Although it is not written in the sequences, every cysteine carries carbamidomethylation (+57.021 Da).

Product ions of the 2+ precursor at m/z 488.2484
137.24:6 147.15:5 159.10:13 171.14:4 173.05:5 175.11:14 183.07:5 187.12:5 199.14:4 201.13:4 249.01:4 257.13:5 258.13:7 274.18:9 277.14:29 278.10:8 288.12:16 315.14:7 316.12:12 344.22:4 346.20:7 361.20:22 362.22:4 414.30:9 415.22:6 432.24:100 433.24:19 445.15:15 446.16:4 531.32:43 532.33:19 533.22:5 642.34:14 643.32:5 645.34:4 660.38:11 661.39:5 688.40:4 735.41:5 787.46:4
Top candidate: (-17.03)-QGFEVASVR - 99%
Bond coverage: 6 of 8
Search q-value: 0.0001
Species: Trichodesmium erythraeum
Fragment matches: 175.11 -> y1; 274.18 -> y2; 288.12 -> a3; 316.12 -> b3; 344.22 -> y3-NH3; 361.20 -> y3; 362.22 -> y3 13C; 414.30 -> y4-H2O; 432.24 -> y4; 433.24 -> y4 13C; 445.15 -> b4; 446.16 -> b4 13C; 531.32 -> y5; 532.33 -> y5 13C; 642.34 -> y6-H2O; 660.38 -> y6; 661.39 -> y6 13C

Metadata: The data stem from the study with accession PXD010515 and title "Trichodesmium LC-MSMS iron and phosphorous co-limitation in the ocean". The sample was taken from Trichodesmium erythraeum IMS101. Sample conditions: strain: IMS101. The peptides come from proteins digested with trypsin. Acquired on Orbitrap Fusion. Fragment tolerance: 0.5 m/z.